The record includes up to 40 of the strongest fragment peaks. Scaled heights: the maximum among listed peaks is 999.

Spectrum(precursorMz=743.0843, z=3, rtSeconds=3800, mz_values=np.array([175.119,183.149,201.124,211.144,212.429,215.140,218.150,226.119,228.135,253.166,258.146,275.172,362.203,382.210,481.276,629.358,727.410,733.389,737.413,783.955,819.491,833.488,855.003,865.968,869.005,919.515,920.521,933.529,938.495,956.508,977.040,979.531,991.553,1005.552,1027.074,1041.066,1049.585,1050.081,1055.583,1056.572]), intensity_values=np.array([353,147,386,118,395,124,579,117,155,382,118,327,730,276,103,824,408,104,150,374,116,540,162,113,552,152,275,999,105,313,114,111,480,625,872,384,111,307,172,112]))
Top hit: IREVIGSGGSVIREIVAESGAK
Confidence: 99%
Modifications: none
Molecular formula: C95H167N29O32
Cleavages seen: 11 of 21
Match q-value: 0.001
Measured neutral mass: 2226.231 Da
Peak annotations: 201.124 is y2-NH3+ | 218.150 is y2+ | 253.166 is b2-NH3+ | 258.146 is y3-NH3+ | 275.172 is y3+ | 362.203 is y4+ | 382.210 is b3-NH3+ | 481.276 is b4-NH3+ | 727.410 is b14++ | 737.413 is precursor-NH3+++ | 783.955 is b15++ | 833.488 is b16++ | 869.005 is b17++ | 933.529 is b18++ | 956.508 is b10+ | 977.040 is b19++ | 979.531 is y20++ | 1005.552 is b20++ | 1041.066 is b21++ | 1055.583 is b11+

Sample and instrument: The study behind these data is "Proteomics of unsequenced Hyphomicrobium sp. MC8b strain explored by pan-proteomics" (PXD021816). The sample comes from Hyphomicrobium sp. MC8b. The enzyme used for digestion was trypsin. MS/MS acquired on Q Exactive HF.